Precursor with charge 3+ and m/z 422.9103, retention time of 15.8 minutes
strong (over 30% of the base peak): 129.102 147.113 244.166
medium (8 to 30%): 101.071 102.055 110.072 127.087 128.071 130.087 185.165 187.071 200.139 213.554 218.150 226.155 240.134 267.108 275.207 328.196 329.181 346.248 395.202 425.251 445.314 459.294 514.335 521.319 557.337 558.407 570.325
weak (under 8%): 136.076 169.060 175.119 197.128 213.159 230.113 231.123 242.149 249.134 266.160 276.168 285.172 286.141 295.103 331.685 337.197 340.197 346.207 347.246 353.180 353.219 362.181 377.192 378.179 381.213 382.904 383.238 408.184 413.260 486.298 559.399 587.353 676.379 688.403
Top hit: KHELATQIQAK
Confidence: 99%
Could also be: nothing close
Molecular formula: C55H95N17O17
Theoretical neutral mass: 1265.7092 Da
Precursor error: -0.1 ppm
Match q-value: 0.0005
From protein: Uncharacterized protein (DPMN_013757, A0A9D4S3Y4)
Position in protein: 365-375
Measured neutral mass: 1265.709 Da
Annotation: 101.071 Imm-Q, 102.055 Imm-E, 110.072 Imm-H, 129.102 y1-H2O, 130.087 y1-NH3, 147.113 y1, 200.139 y2-H2O, 218.150 y2, 249.134 b2-NH3, 266.160 b2, 328.196 y3-H2O, 329.181 y3-NH3, 331.685 b6-H2O^2+, 346.207 y3, 377.192 b3-H2O, 378.179 b3-NH3, 395.202 b3, 459.294 y4, 570.325 y5-NH3, 587.353 y5, 688.403 y6

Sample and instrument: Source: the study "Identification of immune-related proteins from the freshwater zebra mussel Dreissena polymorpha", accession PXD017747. The sample was obtained from Dreissena polymorpha. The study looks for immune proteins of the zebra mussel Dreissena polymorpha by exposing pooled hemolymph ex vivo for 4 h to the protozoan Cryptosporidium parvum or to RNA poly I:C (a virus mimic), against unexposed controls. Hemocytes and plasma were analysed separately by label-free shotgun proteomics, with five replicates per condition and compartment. enzyme=trypsin. Instrument used: Q Exactive HF.